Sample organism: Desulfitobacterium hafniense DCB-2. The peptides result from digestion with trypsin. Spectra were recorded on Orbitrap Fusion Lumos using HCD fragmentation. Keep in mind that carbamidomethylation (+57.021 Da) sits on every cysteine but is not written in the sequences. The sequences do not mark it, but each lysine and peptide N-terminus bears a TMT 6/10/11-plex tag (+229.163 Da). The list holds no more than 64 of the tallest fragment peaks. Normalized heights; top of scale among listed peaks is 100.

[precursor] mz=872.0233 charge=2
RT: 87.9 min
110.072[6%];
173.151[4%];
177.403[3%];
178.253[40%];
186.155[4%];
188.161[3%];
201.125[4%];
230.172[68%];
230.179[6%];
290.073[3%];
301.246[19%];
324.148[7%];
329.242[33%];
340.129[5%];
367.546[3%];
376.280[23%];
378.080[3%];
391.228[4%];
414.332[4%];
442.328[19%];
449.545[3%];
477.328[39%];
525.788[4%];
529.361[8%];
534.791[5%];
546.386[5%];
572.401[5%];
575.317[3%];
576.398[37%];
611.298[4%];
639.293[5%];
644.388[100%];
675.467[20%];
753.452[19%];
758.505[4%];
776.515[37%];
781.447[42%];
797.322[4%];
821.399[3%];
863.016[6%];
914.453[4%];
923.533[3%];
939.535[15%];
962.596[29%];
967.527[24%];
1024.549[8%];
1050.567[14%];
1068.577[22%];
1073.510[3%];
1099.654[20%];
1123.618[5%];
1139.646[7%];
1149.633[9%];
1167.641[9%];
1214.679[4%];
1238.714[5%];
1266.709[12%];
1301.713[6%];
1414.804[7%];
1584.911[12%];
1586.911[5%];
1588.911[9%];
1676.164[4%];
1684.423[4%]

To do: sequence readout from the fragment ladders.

Precursor m/z 872.0233 at 2+ works out to 1742.032 Da neutral mass.

In the y series, reading runs from the C-terminus and begins at water plus a proton (19.018):
y1 376.280: +357.262 = K(+229.16)
y2 477.328: +101.048 = T
y3 576.398: +99.070 = V
y4 675.467: +99.069 = V
y5 776.515: +101.048 = T
y6 962.596: +186.081 = W
y7 1099.654: +137.058 = H
y8 1214.679: +115.025 = D
y9 1301.713: +87.034 = S
y10 1414.804: +113.091 = L/I
Remainder from the last y ion to MH+: 328.24 = V with the terminal +229.16

b-ion series, N-terminus onward, starting at 1.007 (a proton):
b1 329.242: +328.235 = V with the terminal +229.16
b2 442.328: +113.086 = L/I
b3 529.361: +87.033 = S
b4 644.388: +115.027 = D
b5 781.447: +137.059 = H
b6 967.527: +186.080 = W
b7 1068.577: +101.050 = T
b8 1167.641: +99.064 = V
b9 1266.709: +99.068 = V
Step from the final b ion to the whole peptide (MH+ - H2O): 458.32 = a gap that could be K(+229.16) + T

The spectrum matches VLSDHWTVVTK, whose calculated mass is 1742.013 Da. Caveat: nothing in these steps tells L from I.

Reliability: almost certain, 99%
Labelled peaks:
* 110.072 = immonium H
* 201.125 = internal-LS
* 230.172 = whole tag
* 301.246 = a1
* 324.148 = internal-HW
* 329.242 = b1
* 340.129 = internal-SDH
* 376.280 = y1
* 391.228 = b5++
* 414.332 = a2
* 442.328 = b2
* 477.328 = y2
* 525.788 = b7-H2O++
* 529.361 = b3
* 534.791 = b7++
* 575.317 = b8-H2O++
* 576.398 = y3
* 644.388 = b4
* 675.467 = y4
* 753.452 = a5
* 758.505 = y5-H2O
* 776.515 = y5
* 781.447 = b5
* 863.016 = prec-H2O++
* 939.535 = a6
* 962.596 = y6
* 967.527 = b6
* 1050.567 = b7-H2O
* 1068.577 = b7
* 1099.654 = y7
* 1139.646 = a8
* 1149.633 = b8-H2O
* 1167.641 = b8
* 1214.679 = y8
* 1238.714 = a9
* 1266.709 = b9
* 1301.713 = y9
* 1414.804 = y10